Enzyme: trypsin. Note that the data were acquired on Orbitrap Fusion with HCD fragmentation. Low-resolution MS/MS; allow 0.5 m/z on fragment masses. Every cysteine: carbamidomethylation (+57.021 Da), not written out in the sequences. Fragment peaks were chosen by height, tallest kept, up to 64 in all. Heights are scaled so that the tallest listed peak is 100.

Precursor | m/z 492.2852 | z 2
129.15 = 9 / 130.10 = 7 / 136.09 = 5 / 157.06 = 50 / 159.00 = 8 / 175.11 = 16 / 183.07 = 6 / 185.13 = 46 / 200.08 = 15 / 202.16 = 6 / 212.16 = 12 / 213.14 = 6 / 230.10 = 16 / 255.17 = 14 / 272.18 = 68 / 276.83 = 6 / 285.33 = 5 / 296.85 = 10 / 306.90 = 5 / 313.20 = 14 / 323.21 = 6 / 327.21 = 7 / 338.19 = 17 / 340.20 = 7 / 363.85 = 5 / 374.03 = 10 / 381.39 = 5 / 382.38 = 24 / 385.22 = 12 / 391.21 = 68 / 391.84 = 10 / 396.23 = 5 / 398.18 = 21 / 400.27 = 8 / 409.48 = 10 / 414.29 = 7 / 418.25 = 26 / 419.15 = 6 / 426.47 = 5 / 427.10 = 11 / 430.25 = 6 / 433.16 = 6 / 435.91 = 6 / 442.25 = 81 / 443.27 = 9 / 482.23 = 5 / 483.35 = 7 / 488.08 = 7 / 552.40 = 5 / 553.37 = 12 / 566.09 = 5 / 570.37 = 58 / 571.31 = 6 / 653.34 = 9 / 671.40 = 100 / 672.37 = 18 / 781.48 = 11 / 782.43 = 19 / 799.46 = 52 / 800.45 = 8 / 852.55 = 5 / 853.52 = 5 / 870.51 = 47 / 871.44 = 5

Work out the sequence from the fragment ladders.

In neutral form, the 2+ precursor at m/z 492.2852 has a mass of 982.556 Da.

The y ladder begins at 19.018 (water plus a proton) and is read from the C-terminus:
y1 175.11: +156.09 = R
y2 272.18: +97.07 = P
y3 385.22: +113.04 = L/I
y4 442.25: +57.03 = G
y5 570.37: +128.12 = K/Q
y6 671.40: +101.03 = T
y7 799.46: +128.06 = K/Q
y8 870.51: +71.05 = A
Going from the last y ion to the whole peptide (MH+): 113.05 = L/I

Start at 1.007 (a proton) and follow the b series from the N-terminus:
b2 185.13: +184.12 = a gap, perhaps A + L/I, or P + S
b3 313.20: +128.07 = K/Q
b4 414.29: +101.09 = T

The matched peptide is IAQTQGLPR, calculated mass 982.556 Da. Note that the steps do not separate L from I or K from Q.

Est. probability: 0.99
Peak annotations: 157.06 is a2, 175.11 is y1, 185.13 is b2, 255.17 is y2-NH3, 272.18 is y2, 285.33 is a3, 313.20 is b3, 385.22 is y3, 396.23 is b4-H2O, 400.27 is y7++, 414.29 is b4, 435.91 is y8++, 442.25 is y4, 443.27 is y4 13C, 483.35 is parent-H2O++, 553.37 is y5-NH3, 570.37 is y5, 653.34 is y6-H2O, 671.40 is y6, 672.37 is y6 13C, 781.48 is y7-H2O or a8, 782.43 is y7-NH3, 799.46 is y7, 800.45 is y7 13C, 852.55 is y8-H2O, 853.52 is y8-NH3, 870.51 is y8, 871.44 is y8 13C